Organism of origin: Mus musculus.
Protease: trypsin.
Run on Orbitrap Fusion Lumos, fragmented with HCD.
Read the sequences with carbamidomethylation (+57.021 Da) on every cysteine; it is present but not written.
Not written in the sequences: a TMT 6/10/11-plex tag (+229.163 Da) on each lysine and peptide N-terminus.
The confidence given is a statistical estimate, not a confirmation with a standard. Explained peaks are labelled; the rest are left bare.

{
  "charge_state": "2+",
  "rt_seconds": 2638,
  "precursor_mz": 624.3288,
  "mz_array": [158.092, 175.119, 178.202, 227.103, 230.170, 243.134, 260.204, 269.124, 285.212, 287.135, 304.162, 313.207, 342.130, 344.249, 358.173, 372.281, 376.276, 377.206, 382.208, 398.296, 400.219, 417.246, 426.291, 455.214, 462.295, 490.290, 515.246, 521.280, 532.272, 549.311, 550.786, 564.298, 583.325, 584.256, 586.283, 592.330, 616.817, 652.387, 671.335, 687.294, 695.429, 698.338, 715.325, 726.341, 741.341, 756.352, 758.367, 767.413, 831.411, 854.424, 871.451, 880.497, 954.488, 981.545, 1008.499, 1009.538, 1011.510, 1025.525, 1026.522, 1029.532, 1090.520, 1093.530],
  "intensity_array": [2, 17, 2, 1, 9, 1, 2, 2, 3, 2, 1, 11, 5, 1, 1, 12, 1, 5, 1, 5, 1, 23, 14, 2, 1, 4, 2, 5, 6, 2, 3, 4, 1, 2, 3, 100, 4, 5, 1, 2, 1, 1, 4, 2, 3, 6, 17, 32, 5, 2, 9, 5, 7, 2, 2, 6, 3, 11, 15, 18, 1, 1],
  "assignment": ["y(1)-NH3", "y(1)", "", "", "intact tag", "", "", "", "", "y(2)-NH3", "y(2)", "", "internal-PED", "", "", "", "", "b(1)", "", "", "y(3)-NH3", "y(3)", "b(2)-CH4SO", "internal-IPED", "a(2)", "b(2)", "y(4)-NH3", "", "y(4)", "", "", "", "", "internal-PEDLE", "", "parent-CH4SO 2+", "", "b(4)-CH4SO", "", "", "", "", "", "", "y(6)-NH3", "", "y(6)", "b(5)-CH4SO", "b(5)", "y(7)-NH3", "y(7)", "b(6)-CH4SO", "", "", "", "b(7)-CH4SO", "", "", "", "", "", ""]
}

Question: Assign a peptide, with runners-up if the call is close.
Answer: M(ox)IPEDLER
Match confidence: almost certain
Alternative assignments: none found

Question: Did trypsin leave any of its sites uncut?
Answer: None.

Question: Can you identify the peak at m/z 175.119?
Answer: Peak at m/z 175.119, assigned y(1): the last residue (R), charge 1+.

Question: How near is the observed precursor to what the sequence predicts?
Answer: Expected m/z 624.3288; deviation 0.0 ppm.

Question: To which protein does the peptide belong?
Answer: Cysteine sulfinic acid decarboxylase (Csad, Q9DBE0), residues 219 to 226.